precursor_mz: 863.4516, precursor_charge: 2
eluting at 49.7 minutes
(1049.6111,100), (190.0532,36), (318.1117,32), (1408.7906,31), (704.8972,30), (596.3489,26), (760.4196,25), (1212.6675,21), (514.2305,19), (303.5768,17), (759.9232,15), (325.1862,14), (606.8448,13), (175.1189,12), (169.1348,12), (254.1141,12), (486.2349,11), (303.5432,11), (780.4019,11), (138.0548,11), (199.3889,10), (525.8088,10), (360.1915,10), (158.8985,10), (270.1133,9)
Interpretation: [Acetyl]-M[Oxidation]QPVYPEVKPNPLR
How sure: 90%
PTMs: acetylation on the N-terminus and oxidation on M1; Calculated mass: 1724.8920 Da; Source protein: Multidrug resistance-associated protein 4 (LOC515333, G3MW12); Protein's organism: Bos taurus; Neutral mass: 1724.889 Da
Peaks accounted for:
175.1189  y1
190.0532  b1
254.1141  b2-CH4SO
318.1117  b2
325.1862  int(QPV)
360.1915  int(PVY)
486.2349  a4
514.2305  b4
596.3489  y5
606.8448  y10^2
704.8972  y12^2
759.9232  y13-H2O^2
760.4196  y13-NH3^2
1049.6111  y9
1212.6675  y10
1408.7906  y12

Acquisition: The material is from Bos taurus. Recorded for this sample: strain: German Holstein; material: kidney cortex and medulla; medium: total mixed ration, 15% crude protein. Protease used: trypsin. Recorded on Q Exactive HF.